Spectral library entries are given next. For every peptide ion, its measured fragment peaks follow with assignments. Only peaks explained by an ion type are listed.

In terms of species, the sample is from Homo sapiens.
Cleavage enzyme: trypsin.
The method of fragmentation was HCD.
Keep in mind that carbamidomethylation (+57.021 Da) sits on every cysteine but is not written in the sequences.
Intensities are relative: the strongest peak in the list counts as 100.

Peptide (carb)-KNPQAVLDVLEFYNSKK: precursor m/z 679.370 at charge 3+
147.1126 56 y1
172.1079 30 b1
198.1238 30 internal-PQ-CO
201.1232 74 internal-LD-CO
215.1399 23 internal-LE-CO
226.1194 58 internal-PQ
229.1185 47 internal-LD
243.1346 27 internal-LE
297.1564 37 internal-PQA
362.2406 25 y3
396.2253 33 internal-PQAV
449.2277 32 y7-H2O++
476.2843 38 y4
624.3388 26 internal-PQAVLD
639.3521 49 y5
664.3399 30 b6-NH3
786.4143 80 y6
892.4582 57 b8-NH3
909.4864 62 b8
915.4552 100 y7
1028.5394 80 y8
1242.6444 31 y10
1355.7368 28 y11
Posterior probability: 90%

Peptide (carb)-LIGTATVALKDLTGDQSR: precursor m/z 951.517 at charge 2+
157.0974 52 b1
175.1188 42 y1
242.1869 11 a2
254.1502 21 internal-IGT-H2O
270.1818 42 b2
272.1610 27 internal-IGT
327.2034 60 b3
343.2000 9 internal-IGTA
390.2104 65 y3
410.2364 41 b4-H2O
428.2526 26 b4
481.2796 33 b5-H2O
562.2607 8 y5
582.3284 29 b6-H2O
663.3069 10 y6
681.3978 24 b7-H2O
776.3922 61 y7
779.4069 12 y15-H2O++
816.9355 9 y16++
891.4168 90 y8
1019.5174 86 y9
1132.5980 60 y10
1203.6290 100 y11
1302.7063 49 y12
1403.7544 52 y13
1474.8011 21 y14
1575.8481 8 y15
1632.8517 29 y16
Posterior probability: 99%